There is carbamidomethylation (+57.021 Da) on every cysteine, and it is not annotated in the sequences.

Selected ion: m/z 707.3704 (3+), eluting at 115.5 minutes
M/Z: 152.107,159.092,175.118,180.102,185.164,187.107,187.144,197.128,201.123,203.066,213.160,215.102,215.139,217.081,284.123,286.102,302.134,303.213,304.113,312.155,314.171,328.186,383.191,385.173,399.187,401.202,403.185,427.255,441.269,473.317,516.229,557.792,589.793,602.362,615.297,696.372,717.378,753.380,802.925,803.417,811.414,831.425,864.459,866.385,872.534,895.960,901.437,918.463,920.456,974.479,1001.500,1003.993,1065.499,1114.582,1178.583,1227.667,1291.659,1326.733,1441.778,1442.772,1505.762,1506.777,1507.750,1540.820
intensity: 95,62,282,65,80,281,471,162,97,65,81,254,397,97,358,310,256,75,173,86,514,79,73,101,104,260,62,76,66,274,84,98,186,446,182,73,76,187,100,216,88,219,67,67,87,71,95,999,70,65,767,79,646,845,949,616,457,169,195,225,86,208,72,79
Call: LTDSVVDVILM(ox)SNDEGLKR
Confidence: 99%
Modified residues: oxidation on M11 | Chemical formula: C89H154N24O33S | Calculated mass: 2119.0831 Da | Explained intensity: 85% | Cleavages seen: 15 of 18 | Measured neutral mass: 2119.089 Da
Fragment annotation: 175.118 y1; 185.164 int(VI-CO); 187.107 int(SV); 187.144 a2; 197.128 b2-H2O; 203.066 int(DS); 213.160 int(VI); 215.102 int(VD); 215.139 b2; 217.081 int(TD); 284.123 int(DSV-H2O); 286.102 int(TDS-H2O); 302.134 int(DSV); 303.213 y2; 304.113 int(TDS); 312.155 b3-H2O; 314.171 int(VVD); 328.186 int(DVI); 399.187 b4-H2O; 401.202 int(DSVV); 427.255 int(VDVI); 441.269 int(DVIL); 473.317 y4; 557.792 y10-CH4SO²⁺; 589.793 y10²⁺; 602.362 y5; 717.378 y6; 753.380 y13²⁺; 802.925 y14²⁺; 811.414 b8-H2O; 831.425 y7; 895.960 y16²⁺; 901.437 y8-NH3; 918.463 y8; 1001.500 y9-CH4SO; 1003.993 y18²⁺; 1065.499 y9; 1114.582 y10-CH4SO; 1178.583 y10; 1227.667 y11-CH4SO; 1291.659 y11; 1326.733 y12-CH4SO; 1505.762 y13; 1540.820 y14-CH4SO

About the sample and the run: Organism(s): Mytilus edulis. Experimental condition: material: digestive gland mitochondria; extract: phosphoprotein enrichment; treatment: hypoxia-reoxygenation (10 min anoxia, 15 min reoxygenation). For digestion, trypsin was used. Instrument = Q Exactive.